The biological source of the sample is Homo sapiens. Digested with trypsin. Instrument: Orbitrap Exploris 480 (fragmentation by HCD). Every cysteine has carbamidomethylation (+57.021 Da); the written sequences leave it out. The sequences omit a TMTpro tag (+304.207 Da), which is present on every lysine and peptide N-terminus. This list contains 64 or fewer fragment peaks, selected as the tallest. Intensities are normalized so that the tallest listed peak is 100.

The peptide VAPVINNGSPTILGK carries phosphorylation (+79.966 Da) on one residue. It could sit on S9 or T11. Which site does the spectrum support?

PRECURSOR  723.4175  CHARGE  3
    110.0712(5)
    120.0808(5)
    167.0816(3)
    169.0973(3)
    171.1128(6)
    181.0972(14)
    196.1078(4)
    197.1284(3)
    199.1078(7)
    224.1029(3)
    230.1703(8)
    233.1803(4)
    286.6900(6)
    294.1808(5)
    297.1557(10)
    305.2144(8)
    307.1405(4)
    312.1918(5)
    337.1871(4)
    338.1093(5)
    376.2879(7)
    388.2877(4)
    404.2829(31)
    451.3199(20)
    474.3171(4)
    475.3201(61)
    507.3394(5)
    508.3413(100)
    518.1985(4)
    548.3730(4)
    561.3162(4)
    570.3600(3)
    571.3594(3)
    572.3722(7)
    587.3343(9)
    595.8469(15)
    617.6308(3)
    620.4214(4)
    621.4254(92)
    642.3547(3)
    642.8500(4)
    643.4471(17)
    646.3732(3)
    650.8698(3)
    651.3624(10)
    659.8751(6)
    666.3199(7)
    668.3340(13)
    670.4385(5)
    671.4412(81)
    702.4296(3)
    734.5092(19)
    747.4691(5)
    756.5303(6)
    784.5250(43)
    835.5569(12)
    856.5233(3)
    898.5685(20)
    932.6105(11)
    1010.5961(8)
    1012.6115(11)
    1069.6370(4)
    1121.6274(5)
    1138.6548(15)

So it is S9: VAPVINNGS[+79.9663]PTILGK. Checked against y5 at 835.5569 and y6 at 932.6105: S9 fits, no fit for T11.

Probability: 0.99
Ion assignments: 169.0973 int. AP, 171.1128 int. LG, 181.0972 int. PT-H2O, 197.1284 int. PV, 199.1078 int. PT, 294.1808 int. PTI-H2O, 305.2144 intact tag, 312.1918 int. PTI, 376.2879 a1, 404.2829 b1, 451.3199 y1, 475.3201 b2, 508.3413 y2, 572.3722 b3, 621.4254 y3, 643.4471 a4, 671.4412 b4, 734.5092 y4, 756.5303 a5, 784.5250 b5, 835.5569 y5, 898.5685 b6, 932.6105 y6, 1012.6115 b7, 1069.6370 b8, 1138.6548 b9-H3PO4